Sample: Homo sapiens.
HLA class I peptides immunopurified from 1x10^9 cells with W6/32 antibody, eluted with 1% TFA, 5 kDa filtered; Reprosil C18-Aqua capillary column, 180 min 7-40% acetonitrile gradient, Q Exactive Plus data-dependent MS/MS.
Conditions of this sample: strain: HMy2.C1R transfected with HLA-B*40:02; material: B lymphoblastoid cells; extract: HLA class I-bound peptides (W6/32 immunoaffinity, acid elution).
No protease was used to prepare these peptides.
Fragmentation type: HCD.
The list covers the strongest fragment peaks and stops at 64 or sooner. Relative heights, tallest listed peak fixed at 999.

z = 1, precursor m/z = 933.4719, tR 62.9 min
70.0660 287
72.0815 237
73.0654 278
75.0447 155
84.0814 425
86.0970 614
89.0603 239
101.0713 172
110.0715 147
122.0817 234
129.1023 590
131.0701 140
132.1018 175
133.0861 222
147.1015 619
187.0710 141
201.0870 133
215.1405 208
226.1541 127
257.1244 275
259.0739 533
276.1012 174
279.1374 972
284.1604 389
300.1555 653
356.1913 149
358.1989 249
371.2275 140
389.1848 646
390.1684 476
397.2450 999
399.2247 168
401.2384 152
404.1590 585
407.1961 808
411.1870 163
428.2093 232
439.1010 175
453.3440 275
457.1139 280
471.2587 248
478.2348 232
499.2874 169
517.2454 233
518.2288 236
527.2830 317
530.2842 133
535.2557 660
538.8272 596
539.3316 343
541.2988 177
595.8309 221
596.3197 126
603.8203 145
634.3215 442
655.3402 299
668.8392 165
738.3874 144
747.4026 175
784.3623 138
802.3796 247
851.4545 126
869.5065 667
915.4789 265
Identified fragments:
y1: 132.1018
y2: 279.1374
y3: 407.1961
y4: 478.2348
y5: 535.2557
y6: 634.3215
y7: 747.4026
b2: 187.0710
b3: 300.1555
b4: 399.2247
b6: 527.2830
b7: 655.3402
b8: 802.3796
y2-CH4SO: 215.1405
y3-H2O: 389.1848
y5-CH4SO: 471.2587
y5-NH3: 518.2288
b8-H2O: 784.3623
a4: 371.2275
a6: 499.2874
int. GAQ: 257.1244
int. VGAQ: 356.1913
int. GAQM(+15.99): 404.1590
V immonium: 72.0815
L/I immonium: 86.0970
Q immonium: 101.0713
Call: GELVGAQM(+15.99)L (high, 99%)
Mods: oxidation on M8 | Elemental formula: C39H68N10O14S | Monoisotopic mass: 932.4637 Da | Precursor error: +1.0 ppm | Backbone bonds with an ion: 7 of 8 | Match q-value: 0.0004 | Protein match: Protein ARMCX6 (ARMCX6, Q7L4S7) | Protein's organism: Homo sapiens